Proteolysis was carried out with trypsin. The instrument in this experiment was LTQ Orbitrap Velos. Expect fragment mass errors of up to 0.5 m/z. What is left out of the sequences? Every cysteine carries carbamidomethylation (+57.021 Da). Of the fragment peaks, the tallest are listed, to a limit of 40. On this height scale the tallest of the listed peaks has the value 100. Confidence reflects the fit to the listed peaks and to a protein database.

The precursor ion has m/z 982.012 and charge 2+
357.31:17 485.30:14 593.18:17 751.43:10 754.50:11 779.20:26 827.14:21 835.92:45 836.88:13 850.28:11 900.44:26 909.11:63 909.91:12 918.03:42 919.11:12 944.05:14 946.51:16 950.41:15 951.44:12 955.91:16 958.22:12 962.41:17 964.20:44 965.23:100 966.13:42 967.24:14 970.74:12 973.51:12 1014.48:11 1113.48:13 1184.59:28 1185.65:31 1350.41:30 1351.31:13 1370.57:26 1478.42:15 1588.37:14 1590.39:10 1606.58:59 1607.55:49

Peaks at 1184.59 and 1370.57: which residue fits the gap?
The match is tryptophan (W): gap 185.98, residue mass 186.08.

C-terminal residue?
K, lysine.

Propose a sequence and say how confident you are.
YEYHWADGTNIKKPIK
Conf.: 0.99

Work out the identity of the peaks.
357.31 y3; 485.30 y4; 1113.48 y10; 1184.59 y11; 1370.57 y12; 754.50 y13²⁺; 835.92 y14²⁺; 593.18 b4; 779.20 b5; 850.28 b6; 965.23 b7; 1350.41 b11; 1478.42 b12; 1606.58 b13; 909.11 b15²⁺; 966.13 b7 iso1; 1351.31 b11 iso1; 1607.55 b13 iso1